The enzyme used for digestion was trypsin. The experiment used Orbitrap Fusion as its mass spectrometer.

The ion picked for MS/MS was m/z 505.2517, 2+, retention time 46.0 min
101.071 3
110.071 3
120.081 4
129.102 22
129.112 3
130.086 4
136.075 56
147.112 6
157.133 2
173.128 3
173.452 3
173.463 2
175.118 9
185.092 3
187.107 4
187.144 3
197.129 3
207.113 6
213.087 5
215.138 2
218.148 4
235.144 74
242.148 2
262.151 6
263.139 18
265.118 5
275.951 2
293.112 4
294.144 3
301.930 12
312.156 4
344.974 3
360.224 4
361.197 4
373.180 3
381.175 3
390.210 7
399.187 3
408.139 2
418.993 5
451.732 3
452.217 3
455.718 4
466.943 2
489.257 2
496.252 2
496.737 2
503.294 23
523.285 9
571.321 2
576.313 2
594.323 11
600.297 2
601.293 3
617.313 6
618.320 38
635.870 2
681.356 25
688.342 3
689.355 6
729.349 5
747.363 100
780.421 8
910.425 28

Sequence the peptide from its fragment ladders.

Precursor m/z 505.2517, charge 2+, neutral mass 1008.489 Da.

Here is the y series, read from the C-terminus and starting from water plus a proton (19.018):
y1 175.118: +156.100 = R
y2 262.151: +87.033 = S
y3 390.210: +128.059 = Q
y4 503.294: +113.084 = L/I
y5 618.320: +115.026 = D
y6 747.363: +129.043 = E
y7 910.425: +163.062 = Y
Delta mass, final y ion to intact peptide (MH+): 99.07 = V

The spectrum is assigned to VYEDIQSR, calculated mass 1008.488 Da. The mass differences alone cannot distinguish L from I.

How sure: 99%
Assignments:
- y6, 747.363
- a2, 235.144
- imm(Y), 136.075
- y5, 618.320
- y7, 910.425
- y4, 503.294
- b2, 263.139
- y1, 175.118
- y3, 390.210
- y2, 262.151
- y6-H2O, 729.349
- internal YE-CO, 265.118
- y7^2+, 455.718
- internal YE, 293.112
- imm(Q), 101.071
- y3-NH3, 373.180
- imm(R), 129.112
- y5-NH3, 601.293
- internal YED, 408.139
- parent-NH3^2+, 496.737
- internal IQ, 242.148
Probably mixed in: ETVSAYAAAK [z=2] - y1 147.112, y2 218.148, y4 360.224, y5 523.285, y6 594.323, y7 681.356, y8 780.421